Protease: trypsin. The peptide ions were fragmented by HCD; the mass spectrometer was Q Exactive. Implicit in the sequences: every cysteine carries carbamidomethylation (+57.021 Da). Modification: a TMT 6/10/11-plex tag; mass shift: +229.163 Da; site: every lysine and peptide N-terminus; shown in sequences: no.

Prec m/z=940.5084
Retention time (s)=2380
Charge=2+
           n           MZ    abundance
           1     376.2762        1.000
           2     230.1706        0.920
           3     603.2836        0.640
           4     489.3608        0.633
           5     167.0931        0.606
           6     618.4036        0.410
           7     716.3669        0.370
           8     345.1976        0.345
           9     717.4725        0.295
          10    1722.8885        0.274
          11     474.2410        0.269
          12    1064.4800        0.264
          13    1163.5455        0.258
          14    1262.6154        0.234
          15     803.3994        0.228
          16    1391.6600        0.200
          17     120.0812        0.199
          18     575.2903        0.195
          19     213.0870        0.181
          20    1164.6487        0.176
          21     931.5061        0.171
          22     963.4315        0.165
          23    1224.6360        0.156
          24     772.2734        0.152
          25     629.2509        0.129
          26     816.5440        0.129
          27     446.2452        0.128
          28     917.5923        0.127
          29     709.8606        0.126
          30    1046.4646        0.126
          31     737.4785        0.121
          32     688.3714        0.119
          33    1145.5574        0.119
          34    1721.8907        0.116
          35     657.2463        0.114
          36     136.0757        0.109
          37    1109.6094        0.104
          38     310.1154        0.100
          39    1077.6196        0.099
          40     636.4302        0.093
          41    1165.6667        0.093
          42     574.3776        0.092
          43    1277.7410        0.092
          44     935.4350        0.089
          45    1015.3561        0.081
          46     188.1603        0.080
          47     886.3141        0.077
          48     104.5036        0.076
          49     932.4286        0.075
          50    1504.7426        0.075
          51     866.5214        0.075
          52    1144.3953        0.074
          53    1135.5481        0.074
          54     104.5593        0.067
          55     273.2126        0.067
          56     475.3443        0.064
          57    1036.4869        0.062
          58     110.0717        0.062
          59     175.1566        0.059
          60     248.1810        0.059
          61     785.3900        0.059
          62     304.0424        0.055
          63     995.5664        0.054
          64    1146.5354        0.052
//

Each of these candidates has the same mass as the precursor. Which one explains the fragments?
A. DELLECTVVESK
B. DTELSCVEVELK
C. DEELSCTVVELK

Option C. The number of matched b and y ions is 4 for A, 13 for B and 20 for C.

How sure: 0.99
Peak identities:
y1 376.28
y2 489.36
y3 618.40
y4 717.47
y5 816.54
y6 917.59
y7 1077.62
y8 1164.65
y9 1277.74
b1 345.20
b2 474.24
b3 603.28
b4 716.37
b5 803.40
b6 963.43
b7 1064.48
b8 1163.55
b9 1262.62
b10 1391.66
b11 1504.74
b5-18 785.39
b7-18 1046.46
a2 446.25
a3 575.29
a4 688.37
a6 935.44
a7 1036.49
a8 1135.55
p-18^2 931.51
tag ion 230.17